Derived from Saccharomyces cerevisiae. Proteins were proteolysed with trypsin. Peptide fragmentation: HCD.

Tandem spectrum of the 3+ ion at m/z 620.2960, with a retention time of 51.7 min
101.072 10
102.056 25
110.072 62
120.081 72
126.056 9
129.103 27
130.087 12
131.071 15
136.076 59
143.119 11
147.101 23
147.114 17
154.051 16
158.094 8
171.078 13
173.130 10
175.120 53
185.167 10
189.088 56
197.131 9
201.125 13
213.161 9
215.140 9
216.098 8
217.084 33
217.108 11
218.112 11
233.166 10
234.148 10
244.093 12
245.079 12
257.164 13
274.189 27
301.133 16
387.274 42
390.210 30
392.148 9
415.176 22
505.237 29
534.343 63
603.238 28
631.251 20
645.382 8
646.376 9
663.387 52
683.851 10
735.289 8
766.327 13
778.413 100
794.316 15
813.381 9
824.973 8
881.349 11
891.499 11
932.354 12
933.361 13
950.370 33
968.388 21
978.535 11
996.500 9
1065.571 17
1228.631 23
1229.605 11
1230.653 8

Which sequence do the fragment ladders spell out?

Precursor m/z 620.2960 at 3+ works out to 1857.866 Da neutral mass.

The y series goes from the C-terminus, and its starting value is water plus a proton (19.018):
y1 175.120: +156.102 = R
y2 274.189: +99.069 = V
y3 387.274: +113.085 = L/I
y4 534.343: +147.069 = F
y5 663.387: +129.044 = E
y6 778.413: +115.026 = D
y7 891.499: +113.086 = L/I
y8 978.535: +87.036 = S
y9 1065.571: +87.036 = S
y10 1228.631: +163.060 = Y
Last y ion to whole peptide (MH+): 630.24 = a gap, not read here

b-ion ladder, read starting at the N-terminus, from a single proton (1.007):
b2 217.084: +216.077 = a gap, perhaps C + L/I, or D + T, or E + S
b(n) 631.251: +414.167 = a gap, not read here
b(n) 794.316: +163.065 = Y
b(n) 881.349: +87.033 = S
b(n) 968.388: +87.039 = S

That gives {216.077}{414.167}YSSLDEFLVR; these steps do not settle the rest. L is written for L/I.

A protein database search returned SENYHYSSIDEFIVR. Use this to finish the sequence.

216.077: SE, 216.075 by calculation
414.167: NYH, 414.165 by calculation
The whole peptide comes to 1857.853 Da, against 1857.866 measured.

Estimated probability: 0.99
Peak labels:
imm. E: 102.056
imm. H: 110.072
imm. F: 120.081
imm. Y: 136.076
y1-NH3: 158.094
SI-CO internal: 173.130
y1: 175.120
IV-CO internal: 185.167
a2: 189.088
SI internal: 201.125
IV internal: 213.161
EN-CO internal: 216.098
b2: 217.084
EN internal: 244.093
DE internal: 245.079
y2-NH3: 257.164
y2: 274.189
YH internal: 301.133
y3: 387.274
DEF internal: 392.148
NYH internal: 415.176
y4: 534.343
b5: 631.251
y5-H2O: 645.382
y5: 663.387
y6: 778.413
b6: 794.316
b7: 881.349
y7: 891.499
b8-H2O: 950.370
b8: 968.388
y8: 978.535
y9: 1065.571
y10: 1228.631